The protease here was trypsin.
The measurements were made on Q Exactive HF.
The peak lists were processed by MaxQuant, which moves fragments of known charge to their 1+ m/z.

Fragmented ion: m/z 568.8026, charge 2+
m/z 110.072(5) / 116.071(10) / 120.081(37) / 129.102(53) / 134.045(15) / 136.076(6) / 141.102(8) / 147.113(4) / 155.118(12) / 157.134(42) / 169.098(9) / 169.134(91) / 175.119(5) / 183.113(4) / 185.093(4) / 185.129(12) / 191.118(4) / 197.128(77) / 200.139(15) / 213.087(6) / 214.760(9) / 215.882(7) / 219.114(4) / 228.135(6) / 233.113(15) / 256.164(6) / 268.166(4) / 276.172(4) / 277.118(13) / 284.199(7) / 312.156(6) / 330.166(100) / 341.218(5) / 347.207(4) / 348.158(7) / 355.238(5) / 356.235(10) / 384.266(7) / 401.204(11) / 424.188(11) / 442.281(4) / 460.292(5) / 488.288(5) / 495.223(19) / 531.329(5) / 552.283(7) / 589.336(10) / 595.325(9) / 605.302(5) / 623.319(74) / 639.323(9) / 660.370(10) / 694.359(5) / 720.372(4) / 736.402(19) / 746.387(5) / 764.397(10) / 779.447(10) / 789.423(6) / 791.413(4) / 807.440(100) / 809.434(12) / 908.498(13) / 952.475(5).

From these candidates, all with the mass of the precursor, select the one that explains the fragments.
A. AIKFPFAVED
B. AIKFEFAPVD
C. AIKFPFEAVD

The answer is B, AIKFEFAPVD.

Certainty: 0.99
Peak identities:
120.081 → imm F
134.045 → y1
157.134 → a2
185.129 → b2
233.113 → y2
268.166 → internal APV
312.156 → y3-H2O
330.166 → y3
348.158 → internal EFA
401.204 → y4
424.188 → internal FEF
442.281 → b4-H2O
460.292 → b4
495.223 → internal FEFA
552.283 → internal KFEF
589.336 → b5
736.402 → b6
779.447 → a7
789.423 → b7-H2O
807.440 → b7
952.475 → y8